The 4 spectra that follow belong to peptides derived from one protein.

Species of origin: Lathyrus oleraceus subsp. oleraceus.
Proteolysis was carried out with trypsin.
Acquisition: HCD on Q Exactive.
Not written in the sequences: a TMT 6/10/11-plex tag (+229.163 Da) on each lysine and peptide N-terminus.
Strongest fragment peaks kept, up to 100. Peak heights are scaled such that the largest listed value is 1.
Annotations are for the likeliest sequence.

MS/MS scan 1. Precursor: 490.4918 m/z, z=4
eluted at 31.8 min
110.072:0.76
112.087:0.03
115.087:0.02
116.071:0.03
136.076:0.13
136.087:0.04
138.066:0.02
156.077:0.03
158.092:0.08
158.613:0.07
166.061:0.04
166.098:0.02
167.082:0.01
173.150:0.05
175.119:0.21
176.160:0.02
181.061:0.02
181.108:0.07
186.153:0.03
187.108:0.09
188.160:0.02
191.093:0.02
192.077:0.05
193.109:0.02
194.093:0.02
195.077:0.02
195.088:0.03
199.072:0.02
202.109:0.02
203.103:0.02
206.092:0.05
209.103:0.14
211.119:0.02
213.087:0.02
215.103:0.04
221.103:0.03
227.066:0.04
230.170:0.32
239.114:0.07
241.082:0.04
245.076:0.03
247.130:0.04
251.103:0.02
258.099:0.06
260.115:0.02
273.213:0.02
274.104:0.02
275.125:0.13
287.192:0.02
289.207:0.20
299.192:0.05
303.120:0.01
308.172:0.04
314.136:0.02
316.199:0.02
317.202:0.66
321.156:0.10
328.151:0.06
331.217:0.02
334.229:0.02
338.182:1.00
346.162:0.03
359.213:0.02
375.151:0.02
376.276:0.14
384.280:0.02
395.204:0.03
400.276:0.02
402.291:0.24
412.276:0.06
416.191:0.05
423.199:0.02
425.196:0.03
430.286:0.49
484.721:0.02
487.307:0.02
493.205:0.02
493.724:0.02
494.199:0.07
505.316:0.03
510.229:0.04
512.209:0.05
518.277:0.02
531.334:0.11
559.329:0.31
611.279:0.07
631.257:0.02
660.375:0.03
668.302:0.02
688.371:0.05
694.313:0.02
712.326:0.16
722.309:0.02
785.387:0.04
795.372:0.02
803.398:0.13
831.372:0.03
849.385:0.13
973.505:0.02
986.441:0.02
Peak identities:
- imm(H), 110.07
- imm(R-NH3), 112.09
- imm(Y), 136.08
- y1-NH3, 158.09
- y1, 175.12
- int(AH-CO), 181.11
- int(DV-CO), 187.11
- int(TT), 203.10
- int(AH), 209.10
- int(HT-CO), 211.12
- int(DV), 215.10
- int(HT-H2O), 221.10
- int(ED-H2O), 227.07
- whole tag, 230.17
- int(HT), 239.11
- int(ED), 245.08
- int(HH-CO), 247.13
- int(TGD), 274.10
- int(HH), 275.13
- a1, 289.21
- int(VAH), 308.17
- b1, 317.20
- y2-NH3, 321.16
- y2, 338.18
- int(AHH), 346.16
- int(TTGD), 375.15
- a2, 402.29
- b2-H2O, 412.28
- y7-H2O^2, 416.19
- int(DVAH), 423.20
- y7^2, 425.20
- b2, 430.29
- y8-H2O^2, 484.72
- y4-NH3, 493.21
- y8^2, 493.72
- y4, 510.23
- a3, 531.33
- b3, 559.33
- y5, 611.28
- a4, 660.38
- b4, 688.37
- y6-H2O, 694.31
- y6, 712.33
- b5-H2O, 785.39
- b5, 803.40
- y7-H2O, 831.37
- y7, 849.39
- b7, 973.51
- y8, 986.44
Candidates, best first:
#1 SLEEDVAHHTTGDYR	0.99

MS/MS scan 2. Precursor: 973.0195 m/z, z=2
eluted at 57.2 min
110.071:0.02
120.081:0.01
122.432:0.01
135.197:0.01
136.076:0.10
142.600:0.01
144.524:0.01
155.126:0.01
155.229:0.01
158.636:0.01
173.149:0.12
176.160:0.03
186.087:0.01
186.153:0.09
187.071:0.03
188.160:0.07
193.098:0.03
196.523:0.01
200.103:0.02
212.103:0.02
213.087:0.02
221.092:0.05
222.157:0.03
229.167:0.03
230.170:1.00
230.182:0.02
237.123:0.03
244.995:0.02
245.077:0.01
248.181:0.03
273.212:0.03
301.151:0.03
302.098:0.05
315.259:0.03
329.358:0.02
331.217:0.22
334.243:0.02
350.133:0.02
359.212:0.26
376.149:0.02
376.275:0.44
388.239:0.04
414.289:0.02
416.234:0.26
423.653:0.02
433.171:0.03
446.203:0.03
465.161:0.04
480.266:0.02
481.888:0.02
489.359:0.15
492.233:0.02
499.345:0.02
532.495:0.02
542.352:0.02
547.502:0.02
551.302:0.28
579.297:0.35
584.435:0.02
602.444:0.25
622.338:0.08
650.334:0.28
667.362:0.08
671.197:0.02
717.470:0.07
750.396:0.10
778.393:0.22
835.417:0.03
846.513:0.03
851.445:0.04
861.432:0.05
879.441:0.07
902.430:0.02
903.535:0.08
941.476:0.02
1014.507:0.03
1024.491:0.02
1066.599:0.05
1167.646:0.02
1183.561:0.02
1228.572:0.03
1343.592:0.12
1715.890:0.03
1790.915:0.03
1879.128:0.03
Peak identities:
- imm(Y), 136.08
- int(GE), 187.07
- int(GY-CO), 193.10
- int(AQ), 200.10
- int(GY), 221.09
- whole tag, 230.17
- int(ED), 245.08
- int(AQT), 301.15
- int(GED), 302.10
- a1, 331.22
- int(YGE), 350.13
- b1, 359.21
- y1, 376.28
- a2, 388.24
- b2, 416.23
- int(YGED), 465.16
- y2, 489.36
- a3, 551.30
- b3, 579.30
- y3-H2O, 584.44
- y3, 602.44
- a4, 622.34
- b4, 650.33
- y4, 717.47
- a5, 750.40
- b5, 778.39
- y5, 846.51
- a6, 851.45
- b6-H2O, 861.43
- b6, 879.44
- y6, 903.54
- b7-H2O, 1024.49
- y7, 1066.60
- y8, 1167.65
- b9, 1228.57
- b10, 1343.59
Candidates, best first:
#1 EGYAQTYGEDLLK	0.99

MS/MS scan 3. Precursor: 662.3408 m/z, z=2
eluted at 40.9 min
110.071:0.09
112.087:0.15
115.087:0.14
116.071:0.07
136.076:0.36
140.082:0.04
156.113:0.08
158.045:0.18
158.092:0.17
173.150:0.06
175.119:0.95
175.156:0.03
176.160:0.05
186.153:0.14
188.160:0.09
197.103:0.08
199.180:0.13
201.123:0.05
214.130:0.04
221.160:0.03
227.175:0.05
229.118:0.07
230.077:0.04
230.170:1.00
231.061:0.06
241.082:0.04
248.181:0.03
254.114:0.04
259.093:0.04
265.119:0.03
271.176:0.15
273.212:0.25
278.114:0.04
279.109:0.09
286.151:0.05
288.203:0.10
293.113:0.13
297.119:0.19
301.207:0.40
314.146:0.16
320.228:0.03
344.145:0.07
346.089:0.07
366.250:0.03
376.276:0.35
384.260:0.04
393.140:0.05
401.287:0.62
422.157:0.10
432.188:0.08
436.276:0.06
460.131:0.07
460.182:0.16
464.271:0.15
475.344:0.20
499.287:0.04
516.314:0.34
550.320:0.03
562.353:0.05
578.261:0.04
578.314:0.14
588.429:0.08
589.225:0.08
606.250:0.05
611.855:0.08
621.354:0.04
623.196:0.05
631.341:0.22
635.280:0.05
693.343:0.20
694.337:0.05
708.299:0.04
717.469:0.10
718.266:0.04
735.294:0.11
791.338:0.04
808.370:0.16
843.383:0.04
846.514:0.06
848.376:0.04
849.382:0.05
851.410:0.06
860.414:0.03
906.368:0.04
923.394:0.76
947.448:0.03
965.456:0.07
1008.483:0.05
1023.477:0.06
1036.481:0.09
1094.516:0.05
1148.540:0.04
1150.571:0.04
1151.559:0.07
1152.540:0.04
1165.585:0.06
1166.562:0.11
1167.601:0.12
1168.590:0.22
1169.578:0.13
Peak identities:
- imm(R-NH3), 112.09
- imm(Y), 136.08
- y1-NH3, 158.09
- y1, 175.12
- int(LI-CO), 199.18
- int(DL-CO), 201.12
- int(LI), 227.18
- int(DL), 229.12
- int(ND), 230.08
- whole tag, 230.17
- int(DD), 231.06
- y2-NH3, 271.18
- a1, 273.21
- int(YN), 278.11
- y2, 288.20
- b1, 301.21
- int(DDL), 344.15
- int(DDD), 346.09
- y3-NH3, 384.26
- int(YND), 393.14
- y3, 401.29
- a2, 436.28
- int(NDDD), 460.13
- b2, 464.27
- y4-NH3, 499.29
- y4, 516.31
- a3, 550.32
- b3, 578.31
- y5, 631.34
- b4, 693.34
- b5-NH3, 791.34
- b5, 808.37
- y7-NH3, 843.38
- y7, 860.41
- b6-NH3, 906.37
- b6, 923.39
- a7, 1008.48
- y8, 1023.48
- b7, 1036.48
Candidates, best first:
#1 AYNDDDLIR	0.99

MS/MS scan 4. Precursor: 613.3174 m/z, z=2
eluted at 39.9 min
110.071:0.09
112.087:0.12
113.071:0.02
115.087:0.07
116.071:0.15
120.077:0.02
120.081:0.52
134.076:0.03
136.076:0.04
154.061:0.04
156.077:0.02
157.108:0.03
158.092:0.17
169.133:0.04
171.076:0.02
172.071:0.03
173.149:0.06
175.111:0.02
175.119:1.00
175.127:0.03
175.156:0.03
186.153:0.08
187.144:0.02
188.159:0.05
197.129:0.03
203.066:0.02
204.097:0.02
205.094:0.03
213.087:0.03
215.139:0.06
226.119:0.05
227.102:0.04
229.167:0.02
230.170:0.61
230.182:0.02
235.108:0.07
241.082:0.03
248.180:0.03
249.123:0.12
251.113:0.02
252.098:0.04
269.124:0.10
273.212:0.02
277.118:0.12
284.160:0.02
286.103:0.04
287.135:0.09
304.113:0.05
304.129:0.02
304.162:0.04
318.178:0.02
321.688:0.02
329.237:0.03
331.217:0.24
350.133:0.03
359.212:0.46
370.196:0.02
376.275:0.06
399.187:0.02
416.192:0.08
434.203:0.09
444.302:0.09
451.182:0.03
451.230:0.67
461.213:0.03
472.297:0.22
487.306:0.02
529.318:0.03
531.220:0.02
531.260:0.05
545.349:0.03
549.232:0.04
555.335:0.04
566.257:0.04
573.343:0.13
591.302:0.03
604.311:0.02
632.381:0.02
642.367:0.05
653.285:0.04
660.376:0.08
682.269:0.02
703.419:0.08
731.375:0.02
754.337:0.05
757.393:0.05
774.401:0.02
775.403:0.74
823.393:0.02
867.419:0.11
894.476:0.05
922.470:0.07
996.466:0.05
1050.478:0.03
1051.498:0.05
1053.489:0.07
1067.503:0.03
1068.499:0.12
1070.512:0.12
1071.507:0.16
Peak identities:
- imm(R-NH3), 112.09
- imm(F), 120.08
- y1-H2O, 157.11
- y1-NH3, 158.09
- y1, 175.12
- int(LT-CO), 187.14
- int(LT-H2O), 197.13
- int(SD), 203.07
- int(LT), 215.14
- whole tag, 230.17
- int(FE-CO), 249.12
- int(FE), 277.12
- int(TSD-H2O), 286.10
- y2-NH3, 287.14
- int(TSD), 304.11
- y2, 304.16
- a1, 331.22
- int(SDF), 350.13
- b1, 359.21
- y3-NH3, 434.20
- a2, 444.30
- int(TSDF), 451.18
- y3, 451.23
- b2, 472.30
- a3, 545.35
- y4-NH3, 549.23
- b3-H2O, 555.34
- y4, 566.26
- b3, 573.34
- precursor-H2O^2, 604.31
- a4, 632.38
- b4-H2O, 642.37
- y5, 653.29
- b4, 660.38
- y6, 754.34
- b5-H2O, 757.39
- b5, 775.40
- y7, 867.42
- a6, 894.48
- b6, 922.47
Candidates, best first:
#1 ELTSDFER	0.99

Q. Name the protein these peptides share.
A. Annexin (KIW84_022274, A0A9D4YC37, Pisum sativum).

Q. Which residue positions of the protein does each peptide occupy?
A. EGYAQTYGEDLLK (51-63), ELTSDFER (68-75), SLEEDVAHHTTGDYR (132-146), AYNDDDLIR (183-191).

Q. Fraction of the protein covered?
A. Sequence coverage is 14% (45 of 316 residues).